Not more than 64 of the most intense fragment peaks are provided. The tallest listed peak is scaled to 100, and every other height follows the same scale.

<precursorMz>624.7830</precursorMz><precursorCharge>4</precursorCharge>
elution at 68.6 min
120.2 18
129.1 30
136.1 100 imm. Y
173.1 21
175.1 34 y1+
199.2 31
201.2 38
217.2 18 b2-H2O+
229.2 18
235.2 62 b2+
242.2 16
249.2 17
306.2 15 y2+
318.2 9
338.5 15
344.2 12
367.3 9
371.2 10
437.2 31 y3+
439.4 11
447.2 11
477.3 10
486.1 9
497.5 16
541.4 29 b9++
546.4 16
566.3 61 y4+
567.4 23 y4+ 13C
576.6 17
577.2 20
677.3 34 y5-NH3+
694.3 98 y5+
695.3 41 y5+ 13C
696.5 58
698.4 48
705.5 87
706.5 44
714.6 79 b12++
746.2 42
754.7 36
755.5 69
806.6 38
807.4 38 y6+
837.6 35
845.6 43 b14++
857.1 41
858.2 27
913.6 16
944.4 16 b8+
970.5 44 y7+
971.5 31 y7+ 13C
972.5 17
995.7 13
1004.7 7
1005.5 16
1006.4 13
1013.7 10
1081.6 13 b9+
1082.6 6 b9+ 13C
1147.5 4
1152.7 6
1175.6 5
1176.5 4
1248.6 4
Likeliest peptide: HPSWMAAYHMNTVYLQEMMR - 0.99
Modifications: none; Theoretical neutral mass: 2495.1007 Da; Error: +0.9 ppm; Share of listed intensity explained: 45%; Bond coverage: 11 of 19; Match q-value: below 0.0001; Protein match: Probable ATP-dependent RNA helicase DDX20 (Ddx20, Q9JJY4); Precursor neutral mass: 2495.103 Da

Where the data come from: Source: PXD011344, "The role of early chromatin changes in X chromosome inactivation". The specimen is from Mus musculus. The sample: strain: TX1072 female embryonic stem cell line or derived clone; material: embryonic stem cell nuclear extract; extract: anti-FLAG immunoprecipitation, on-bead digest. Cleavage enzyme: trypsin. Recorded with HCD fragmentation (instrument: Orbitrap Fusion). Fragment masses are of low resolution, good to about 0.5 m/z.